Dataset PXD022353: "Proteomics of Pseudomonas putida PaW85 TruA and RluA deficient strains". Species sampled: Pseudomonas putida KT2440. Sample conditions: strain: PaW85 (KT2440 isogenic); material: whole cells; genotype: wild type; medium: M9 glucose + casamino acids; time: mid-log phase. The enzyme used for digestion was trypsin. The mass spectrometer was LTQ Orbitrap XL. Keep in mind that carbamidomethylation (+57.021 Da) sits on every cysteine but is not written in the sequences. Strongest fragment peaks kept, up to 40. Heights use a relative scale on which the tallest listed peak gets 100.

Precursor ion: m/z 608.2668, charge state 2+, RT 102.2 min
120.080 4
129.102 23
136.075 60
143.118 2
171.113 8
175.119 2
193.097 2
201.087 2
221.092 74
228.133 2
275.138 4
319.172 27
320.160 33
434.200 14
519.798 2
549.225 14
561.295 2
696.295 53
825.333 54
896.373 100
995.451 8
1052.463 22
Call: YGVAEFDDSGR, probability 99%
Modifications: none | Theoretical neutral mass: 1214.5204 Da | Mass error: -1.1 ppm | Explained intensity: 94% | Backbone bonds with an ion: 9 of 10 | Residues whose order the peaks leave open: S9-G10
Marked peaks: [(896.373, "y8"), (221.092, "b2"), (136.075, "imm(Y)"), (825.333, "y7"), (696.295, "y6"), (320.160, "b3"), (319.172, "y3"), (1052.463, "y10"), (434.200, "y4"), (549.225, "y5"), (171.113, "internal-VA"), (995.451, "y9"), (120.080, "imm(F)"), (193.097, "a2"), (228.133, "internal-GVA"), (201.087, "internal-AE"), (175.119, "y1"), (143.118, "internal-VA-28")]